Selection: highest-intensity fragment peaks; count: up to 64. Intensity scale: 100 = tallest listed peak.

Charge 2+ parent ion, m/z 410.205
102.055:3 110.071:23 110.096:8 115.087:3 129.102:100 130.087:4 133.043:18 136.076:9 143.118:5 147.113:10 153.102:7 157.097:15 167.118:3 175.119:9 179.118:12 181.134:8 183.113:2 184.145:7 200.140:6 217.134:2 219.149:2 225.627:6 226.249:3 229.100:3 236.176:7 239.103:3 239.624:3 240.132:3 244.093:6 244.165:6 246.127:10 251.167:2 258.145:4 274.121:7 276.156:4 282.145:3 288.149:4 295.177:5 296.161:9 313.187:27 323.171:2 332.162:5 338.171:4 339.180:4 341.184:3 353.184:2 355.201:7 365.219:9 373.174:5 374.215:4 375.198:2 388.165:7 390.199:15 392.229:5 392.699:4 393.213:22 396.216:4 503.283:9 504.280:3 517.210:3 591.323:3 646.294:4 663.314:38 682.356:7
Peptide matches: {"GVC[+57.0215]LNEK": 0.99}
PTMs: carbamidomethylation on C3; Molecular formula: C33H58N10O12S; Matched intensity: 45%; Bond coverage: 5 of 6; Organism: Homo sapiens; Measured neutral mass: 818.395 Da
Assignments:
* 102.055 = imm(E)
* 129.102 = a2
* 130.087 = y1-NH3
* 133.043 = imm(C(cam))
* 147.113 = y1
* 157.097 = b2
* 258.145 = y2-H2O
* 276.156 = y2
* 332.162 = y5²⁺
* 373.174 = y3-NH3
* 388.165 = internal C[+57.0215]LN
* 390.199 = y3
* 503.283 = y4
* 517.210 = internal C[+57.0215]LNE
* 646.294 = y5-NH3
* 663.314 = y5

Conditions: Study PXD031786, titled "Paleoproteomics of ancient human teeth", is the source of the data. The biological source of the sample is Homo sapiens. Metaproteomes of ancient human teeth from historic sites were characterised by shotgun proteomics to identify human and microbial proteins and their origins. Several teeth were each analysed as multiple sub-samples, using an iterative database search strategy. Sample details: material: ancient tooth. Enzyme used for proteolysis: trypsin. Data acquired on Orbitrap Exploris 480.